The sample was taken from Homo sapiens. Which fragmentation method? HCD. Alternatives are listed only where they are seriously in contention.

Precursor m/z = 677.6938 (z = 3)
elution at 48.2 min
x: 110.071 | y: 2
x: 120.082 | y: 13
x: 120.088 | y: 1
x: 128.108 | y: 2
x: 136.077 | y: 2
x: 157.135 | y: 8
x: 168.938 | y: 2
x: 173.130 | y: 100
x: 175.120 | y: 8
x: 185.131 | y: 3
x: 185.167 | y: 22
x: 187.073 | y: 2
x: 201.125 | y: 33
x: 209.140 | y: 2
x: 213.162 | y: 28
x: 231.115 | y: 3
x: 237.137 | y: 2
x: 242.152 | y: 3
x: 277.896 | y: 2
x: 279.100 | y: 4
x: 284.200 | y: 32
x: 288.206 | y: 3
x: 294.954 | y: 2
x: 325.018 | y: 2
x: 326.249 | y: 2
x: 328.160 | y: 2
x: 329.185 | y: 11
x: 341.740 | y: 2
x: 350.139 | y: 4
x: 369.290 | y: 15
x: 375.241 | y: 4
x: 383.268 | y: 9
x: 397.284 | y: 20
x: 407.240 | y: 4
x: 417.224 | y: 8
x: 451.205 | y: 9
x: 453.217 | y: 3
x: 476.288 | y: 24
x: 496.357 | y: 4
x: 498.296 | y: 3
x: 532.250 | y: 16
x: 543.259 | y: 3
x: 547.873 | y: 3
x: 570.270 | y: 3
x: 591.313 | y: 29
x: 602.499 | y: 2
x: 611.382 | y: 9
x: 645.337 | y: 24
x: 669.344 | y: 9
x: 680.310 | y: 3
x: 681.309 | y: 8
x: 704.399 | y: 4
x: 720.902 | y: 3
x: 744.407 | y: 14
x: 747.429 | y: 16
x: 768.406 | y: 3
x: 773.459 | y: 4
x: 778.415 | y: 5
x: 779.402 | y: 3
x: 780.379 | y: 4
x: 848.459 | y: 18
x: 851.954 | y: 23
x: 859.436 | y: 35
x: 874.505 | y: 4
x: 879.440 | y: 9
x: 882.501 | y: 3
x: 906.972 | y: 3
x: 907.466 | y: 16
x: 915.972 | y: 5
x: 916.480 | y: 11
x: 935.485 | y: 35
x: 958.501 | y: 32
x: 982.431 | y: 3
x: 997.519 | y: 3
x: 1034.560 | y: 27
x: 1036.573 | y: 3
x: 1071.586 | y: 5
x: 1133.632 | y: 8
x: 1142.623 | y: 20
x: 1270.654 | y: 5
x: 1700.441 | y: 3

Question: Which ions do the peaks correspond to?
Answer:
175.120: y1 +R
288.206: y2 +I
375.241: y3 +S
476.288: y4 +T
591.313: y5 +D
704.399: y6 +L
848.459: y8 +GS
935.485: y9 +S
1034.560: y10 +V
1133.632: y11 +V
720.902: y14++ +GIH
778.415: y15++ +D
851.954: y16++ +F
915.972: y17++ +Q
201.125: b2 +SL
329.185: b3 +Q
997.519: b9
906.972: y17-H2O++
907.466: y17-NH3++
173.130: a2
209.140: int(HV-CO)
237.137: int(HV)
242.152: int(LQ)
110.071: imm(H)
120.082: imm(F)
916.480: y17++ 13C

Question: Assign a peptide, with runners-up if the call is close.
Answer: SLQFDGIHVVSGSLDTSIR (99%)